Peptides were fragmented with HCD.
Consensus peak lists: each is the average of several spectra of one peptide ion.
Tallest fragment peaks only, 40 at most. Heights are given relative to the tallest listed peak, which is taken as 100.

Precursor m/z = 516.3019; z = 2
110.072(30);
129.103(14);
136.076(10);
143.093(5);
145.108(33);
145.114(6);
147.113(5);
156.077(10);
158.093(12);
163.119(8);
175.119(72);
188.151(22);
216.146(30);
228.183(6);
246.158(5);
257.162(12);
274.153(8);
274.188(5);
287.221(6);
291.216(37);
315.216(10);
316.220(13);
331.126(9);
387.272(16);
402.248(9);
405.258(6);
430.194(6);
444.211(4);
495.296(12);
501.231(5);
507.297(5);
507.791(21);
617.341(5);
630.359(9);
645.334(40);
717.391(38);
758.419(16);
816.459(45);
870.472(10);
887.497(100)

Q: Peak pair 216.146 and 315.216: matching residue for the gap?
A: Gap 99.070: valine (V), residue mass 99.068.

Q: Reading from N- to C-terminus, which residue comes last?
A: The residue is arginine (R).

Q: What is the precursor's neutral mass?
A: The value is 1030.589 Da, the product of (m/z − 1.00728) and 2.

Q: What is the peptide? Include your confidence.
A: [iTRAQ4plex]-AVSNEIVR
Est. probability: 99%

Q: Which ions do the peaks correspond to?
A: {"cleaved tag": 145.108, "y1-NH3": 158.093, "y1": 175.119, "a1": 188.151, "b1": 216.146, "y2-NH3": 257.162, "y2": 274.188, "a2": 287.221, "b2": 315.216, "int(SNE)": 331.126, "y3": 387.272, "b3": 402.248, "int(VSNE)": 430.194, "int(SNEI)": 444.211, "precursor-H2O++": 507.297, "precursor-NH3++": 507.791, "a5": 617.341, "y5": 630.359, "b5": 645.334, "y6": 717.391, "b6": 758.419, "y7": 816.459}

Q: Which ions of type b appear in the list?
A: b1, b2, b3, b5 and b6.